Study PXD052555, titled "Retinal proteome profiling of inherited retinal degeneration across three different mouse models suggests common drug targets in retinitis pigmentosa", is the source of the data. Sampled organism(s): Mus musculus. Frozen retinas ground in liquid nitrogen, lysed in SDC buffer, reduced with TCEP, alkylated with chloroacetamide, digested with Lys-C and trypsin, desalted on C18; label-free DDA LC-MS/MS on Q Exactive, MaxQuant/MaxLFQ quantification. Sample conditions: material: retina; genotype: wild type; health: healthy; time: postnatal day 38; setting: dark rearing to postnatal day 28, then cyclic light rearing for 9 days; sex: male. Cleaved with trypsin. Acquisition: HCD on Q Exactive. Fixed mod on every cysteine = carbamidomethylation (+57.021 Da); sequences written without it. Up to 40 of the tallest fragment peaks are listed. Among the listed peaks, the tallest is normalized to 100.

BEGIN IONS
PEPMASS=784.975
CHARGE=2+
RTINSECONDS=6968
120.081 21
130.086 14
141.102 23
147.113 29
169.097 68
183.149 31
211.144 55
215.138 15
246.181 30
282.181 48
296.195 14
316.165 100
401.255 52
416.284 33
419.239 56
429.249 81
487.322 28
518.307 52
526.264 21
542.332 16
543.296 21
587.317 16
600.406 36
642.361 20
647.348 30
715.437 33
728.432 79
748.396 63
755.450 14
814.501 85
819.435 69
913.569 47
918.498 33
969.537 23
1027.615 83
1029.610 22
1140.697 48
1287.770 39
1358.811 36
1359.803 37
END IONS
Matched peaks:
m/z 147.113: y1 +K
m/z 246.181: y2 +V
m/z 416.284: y4 +GL
m/z 487.322: y5 +A
m/z 600.406: y6 +I
m/z 715.437: y7 +D
m/z 814.501: y8 +V
m/z 913.569: y9 +V
m/z 1027.615: y10 +N
m/z 1140.697: y11 +L
m/z 1287.770: y12 +F
m/z 1358.811: y13 +A
m/z 728.432: y14^2+ +P
m/z 211.144: b2 +IP
m/z 282.181: b3 +A
m/z 429.249: b4 +F
m/z 542.332: b5 +L
m/z 755.450: b7 +NV
m/z 969.537: b9 +VD
m/z 130.086: y1-17
m/z 183.149: a2
m/z 401.255: a4
m/z 141.102: int(PA-28)
m/z 169.097: int(PA)
m/z 316.165: int(PAF)
m/z 543.296: int(PAFLN)
m/z 642.361: int(PAFLNV)
m/z 120.081: imm F
Candidate: IPAFLNVVDIAGLVK (99%)
Modifications: none
Molecular formula: C75H125N17O19
Theoretical neutral mass: 1567.9338 Da
Cleavages seen: 13 of 14
Protein's organism: Mus musculus
Order not shown by the fragments: G12-L13